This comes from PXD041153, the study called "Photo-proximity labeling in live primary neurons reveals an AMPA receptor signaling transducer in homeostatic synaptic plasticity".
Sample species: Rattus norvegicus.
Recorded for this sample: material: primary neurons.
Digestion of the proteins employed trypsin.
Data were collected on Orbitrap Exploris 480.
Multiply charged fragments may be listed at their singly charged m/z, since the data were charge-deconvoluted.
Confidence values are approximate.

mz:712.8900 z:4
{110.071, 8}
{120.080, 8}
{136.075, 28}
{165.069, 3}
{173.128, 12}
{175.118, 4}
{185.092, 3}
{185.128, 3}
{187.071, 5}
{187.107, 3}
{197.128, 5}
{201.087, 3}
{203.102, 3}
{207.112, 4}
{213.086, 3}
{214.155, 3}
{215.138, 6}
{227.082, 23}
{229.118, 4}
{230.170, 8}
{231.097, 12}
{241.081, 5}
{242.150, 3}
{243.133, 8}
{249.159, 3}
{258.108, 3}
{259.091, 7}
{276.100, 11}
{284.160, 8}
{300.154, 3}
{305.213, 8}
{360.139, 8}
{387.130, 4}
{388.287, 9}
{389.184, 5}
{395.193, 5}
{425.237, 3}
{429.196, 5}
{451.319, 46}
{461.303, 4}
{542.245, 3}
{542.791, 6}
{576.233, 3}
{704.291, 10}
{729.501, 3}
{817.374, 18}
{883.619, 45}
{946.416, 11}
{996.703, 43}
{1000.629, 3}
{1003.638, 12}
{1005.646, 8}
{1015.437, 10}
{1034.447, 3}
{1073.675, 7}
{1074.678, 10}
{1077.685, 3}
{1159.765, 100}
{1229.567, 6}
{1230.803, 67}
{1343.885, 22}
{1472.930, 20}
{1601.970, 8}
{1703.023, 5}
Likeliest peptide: ADLEM[Oxidation]QIESLTEELAYLK[TMTpro]K[TMTpro] - high
Modified residues: oxidation on M5, a TMTpro tag on K18 and a TMTpro tag on K19; Molecular formula: C114[13C]14H212N24[15N]4O41S; Calculated mass: 2847.5437 Da; Precursor error: -4.5 ppm; Backbone bonds with an ion: 16 of 18; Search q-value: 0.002; Neutral mass: 2847.531 Da
Peaks accounted for:
Y immonium 136.075
LA internal 185.128
b2 187.071
LT-H2O internal 197.128
TE-CO internal 203.102
TE-H2O internal 213.086
QI-CO internal 214.155
LT internal 215.138
DL internal 229.118
TE internal 231.097
EE-H2O internal 241.081
QI internal 242.150
LE internal 243.133
EE internal 259.091
M[Oxidation]Q internal 276.100
b3 300.154
intact tag 305.213
TEE internal 360.139
M[Oxidation]QI internal 389.184
b4 429.196
y1 451.319
b5 576.233
b6 704.291
b7 817.374
y2 883.619
b8 946.416
y3 996.703
b9-H2O 1015.437
y4 1159.765
b11-H2O 1229.567
y5 1230.803
y6 1343.885
y7 1472.930
y8 1601.970
y9 1703.023